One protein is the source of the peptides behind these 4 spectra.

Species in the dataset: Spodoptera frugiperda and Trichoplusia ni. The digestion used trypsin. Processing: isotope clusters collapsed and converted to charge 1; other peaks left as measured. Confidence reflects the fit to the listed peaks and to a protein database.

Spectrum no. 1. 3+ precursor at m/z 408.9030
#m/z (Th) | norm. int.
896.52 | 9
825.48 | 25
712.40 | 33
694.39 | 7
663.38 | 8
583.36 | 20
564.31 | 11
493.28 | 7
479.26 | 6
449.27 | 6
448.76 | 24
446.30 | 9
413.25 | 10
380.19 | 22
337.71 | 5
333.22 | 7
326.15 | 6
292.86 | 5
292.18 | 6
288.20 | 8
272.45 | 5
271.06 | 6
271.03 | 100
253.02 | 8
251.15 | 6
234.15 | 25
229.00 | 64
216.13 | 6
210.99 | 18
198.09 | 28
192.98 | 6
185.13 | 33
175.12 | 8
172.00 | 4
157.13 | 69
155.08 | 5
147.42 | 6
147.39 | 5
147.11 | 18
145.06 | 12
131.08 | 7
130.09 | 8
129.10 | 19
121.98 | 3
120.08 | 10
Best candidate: GSALALEHLVSK 99%
Peak labels:
y(1) +K: 147.11
y(2) +S: 234.15
y(3) +V: 333.22
y(4) +L: 446.30
y(5) +H: 583.36
y(5)++: 292.18
y(6) +E: 712.40
y(7) +L: 825.48
y(7)++: 413.25
y(8) +A: 896.52
y(8)++: 448.76
b(2) +GS: 145.06
y(1)-H2O: 129.10
y(1)-NH3: 130.09
y(2)-H2O: 216.13
y(6)-H2O: 694.39
b(3)-H2O: 198.09
internal-LEH: 380.19
internal-LEHL: 493.28

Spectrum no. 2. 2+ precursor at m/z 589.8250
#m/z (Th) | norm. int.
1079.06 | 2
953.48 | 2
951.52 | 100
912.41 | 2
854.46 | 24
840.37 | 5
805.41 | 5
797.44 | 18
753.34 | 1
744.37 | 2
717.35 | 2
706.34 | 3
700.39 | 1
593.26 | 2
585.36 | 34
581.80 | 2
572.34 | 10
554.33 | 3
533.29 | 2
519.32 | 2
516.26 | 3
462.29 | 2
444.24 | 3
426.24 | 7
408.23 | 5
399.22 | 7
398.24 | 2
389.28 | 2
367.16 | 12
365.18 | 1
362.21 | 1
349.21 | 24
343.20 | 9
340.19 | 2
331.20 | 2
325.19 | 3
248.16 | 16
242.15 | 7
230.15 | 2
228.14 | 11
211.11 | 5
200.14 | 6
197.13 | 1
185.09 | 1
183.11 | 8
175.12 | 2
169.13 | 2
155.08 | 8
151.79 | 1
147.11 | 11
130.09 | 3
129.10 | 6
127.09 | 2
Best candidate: LNPGPDPELVK 99%
Peak labels:
y(1) +K: 147.11
y(5): 585.36
y(6) +D: 700.39
y(7) +P: 797.44
y(7)++: 399.22
y(8) +G: 854.46
y(9) +P: 951.52
y(10)++ +N: 533.29
b(2) +LN: 228.14
b(3) +P: 325.19
y(1)-H2O: 129.10
y(1)-NH3: 130.09
b(2)-NH3: 211.11
b(4)-NH3: 365.18
a(2): 200.14
internal-PG-CO: 127.09
internal-PG: 155.08
internal-PEL: 340.19
internal-PGPD: 367.16
internal-PGPDPE: 593.26

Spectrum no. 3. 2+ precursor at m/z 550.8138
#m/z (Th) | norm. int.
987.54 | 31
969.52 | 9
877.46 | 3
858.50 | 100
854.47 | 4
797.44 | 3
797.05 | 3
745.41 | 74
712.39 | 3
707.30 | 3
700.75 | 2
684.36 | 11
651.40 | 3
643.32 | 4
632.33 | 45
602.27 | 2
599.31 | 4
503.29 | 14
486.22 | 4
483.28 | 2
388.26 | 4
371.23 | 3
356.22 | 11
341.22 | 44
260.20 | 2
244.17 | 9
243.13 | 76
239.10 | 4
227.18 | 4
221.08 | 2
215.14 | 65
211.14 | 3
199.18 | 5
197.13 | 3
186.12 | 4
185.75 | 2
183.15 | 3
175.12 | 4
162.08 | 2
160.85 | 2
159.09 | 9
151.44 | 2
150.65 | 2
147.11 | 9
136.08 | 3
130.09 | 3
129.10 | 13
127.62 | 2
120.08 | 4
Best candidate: LEILEDQLK 99%
Peak labels:
y(1) +K: 147.11
y(2) +L: 260.20
y(3) +Q: 388.26
y(4) +D: 503.29
y(5) +E: 632.33
y(6) +L: 745.41
y(7) +I: 858.50
y(8) +E: 987.54
b(2) +LE: 243.13
b(3) +I: 356.22
y(1)-H2O: 129.10
y(1)-NH3: 130.09
y(3)-NH3: 371.23
y(8)-H2O: 969.52
a(2): 215.14
internal-IL-CO: 199.18
internal-IL: 227.18
internal-LEDQ: 486.22

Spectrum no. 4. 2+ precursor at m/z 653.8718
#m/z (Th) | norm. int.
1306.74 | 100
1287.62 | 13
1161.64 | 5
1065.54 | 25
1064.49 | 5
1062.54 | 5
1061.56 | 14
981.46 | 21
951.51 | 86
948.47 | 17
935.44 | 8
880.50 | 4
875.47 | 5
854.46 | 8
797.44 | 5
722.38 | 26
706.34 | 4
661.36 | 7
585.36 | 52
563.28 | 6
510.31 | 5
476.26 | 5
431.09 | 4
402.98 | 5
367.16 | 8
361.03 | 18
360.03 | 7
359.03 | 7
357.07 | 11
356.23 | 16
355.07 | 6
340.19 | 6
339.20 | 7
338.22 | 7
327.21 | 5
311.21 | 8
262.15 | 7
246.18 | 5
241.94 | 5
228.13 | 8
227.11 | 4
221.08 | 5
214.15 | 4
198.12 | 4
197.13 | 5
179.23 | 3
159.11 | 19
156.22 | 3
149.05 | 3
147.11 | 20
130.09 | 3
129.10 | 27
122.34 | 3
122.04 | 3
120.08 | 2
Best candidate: KLNPGPDPELVK 99%
Peak labels:
y(1) +K: 147.11
y(2) +V: 246.18
y(5) +PEL: 585.36
y(7) +PD: 797.44
y(8) +G: 854.46
y(9) +P: 951.51
y(9)++: 476.26
b(3) +KLN: 356.23
b(5) +PG: 510.31
b(7) +PD: 722.38
b(9) +PE: 948.47
b(10) +L: 1061.56
y(1)-H2O: 129.10
y(1)-NH3: 130.09
b(3)-H2O: 338.22
b(3)-NH3: 339.20
precursor: 1306.74
internal-LN: 228.13
internal-PEL: 340.19
internal-PGPD: 367.16

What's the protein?
Condensin complex subunit 1 (LOC113499036, A0A7E5W3F9, Trichoplusia ni).

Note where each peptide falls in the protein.
LEILEDQLK (442-450), KLNPGPDPELVK (462-473), LNPGPDPELVK (463-473), GSALALEHLVSK (703-714).

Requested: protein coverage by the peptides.
2% of the protein: 33 of 1401 residues.